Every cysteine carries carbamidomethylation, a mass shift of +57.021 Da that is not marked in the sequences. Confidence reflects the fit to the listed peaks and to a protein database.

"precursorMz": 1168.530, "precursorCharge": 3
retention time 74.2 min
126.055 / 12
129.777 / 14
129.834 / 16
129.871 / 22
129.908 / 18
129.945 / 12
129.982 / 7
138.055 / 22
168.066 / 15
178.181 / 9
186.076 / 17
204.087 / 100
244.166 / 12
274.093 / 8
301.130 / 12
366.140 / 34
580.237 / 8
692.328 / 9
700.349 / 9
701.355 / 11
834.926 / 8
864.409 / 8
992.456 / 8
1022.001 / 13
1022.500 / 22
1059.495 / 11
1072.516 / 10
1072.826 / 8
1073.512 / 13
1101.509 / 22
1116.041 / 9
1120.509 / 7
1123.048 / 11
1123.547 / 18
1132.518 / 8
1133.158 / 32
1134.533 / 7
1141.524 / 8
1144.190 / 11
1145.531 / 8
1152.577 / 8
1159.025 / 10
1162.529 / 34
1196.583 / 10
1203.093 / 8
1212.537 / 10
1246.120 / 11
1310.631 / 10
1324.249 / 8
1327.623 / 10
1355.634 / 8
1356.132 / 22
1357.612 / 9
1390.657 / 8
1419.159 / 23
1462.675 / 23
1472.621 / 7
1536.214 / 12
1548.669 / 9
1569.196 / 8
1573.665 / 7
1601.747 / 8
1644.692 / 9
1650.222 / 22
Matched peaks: y2 +PK (244.166), y16++ (834.926), y24++ (1246.120), y25++ +E (1310.631), y26++ +C (1390.657), y27++ +G (1419.159), y28++ +S (1462.675), y29++ +F (1536.214), y32+++ +SGS (1101.509), b6 (580.237), precursor-H2O+++ (1162.529)
Likeliest peptide: SNSGSFSGCESTSFESALSSHCTNAGVAVLEVPK - doubtful, 35% or SNSGSFSGCESASFESTLSSHCTNAGVAVLEVPK - doubtful, 25%

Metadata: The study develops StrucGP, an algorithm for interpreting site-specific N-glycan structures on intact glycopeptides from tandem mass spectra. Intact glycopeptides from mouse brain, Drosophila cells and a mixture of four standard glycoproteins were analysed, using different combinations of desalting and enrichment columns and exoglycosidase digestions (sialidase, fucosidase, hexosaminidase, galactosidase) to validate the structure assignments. The sample: organism: Mus musculus; material: brain; treatment: untreated; extract: MAX glycopeptide enrichment. Cleaved with trypsin. Tandem mass spectra were obtained on Orbitrap Fusion Lumos by means of HCD fragmentation.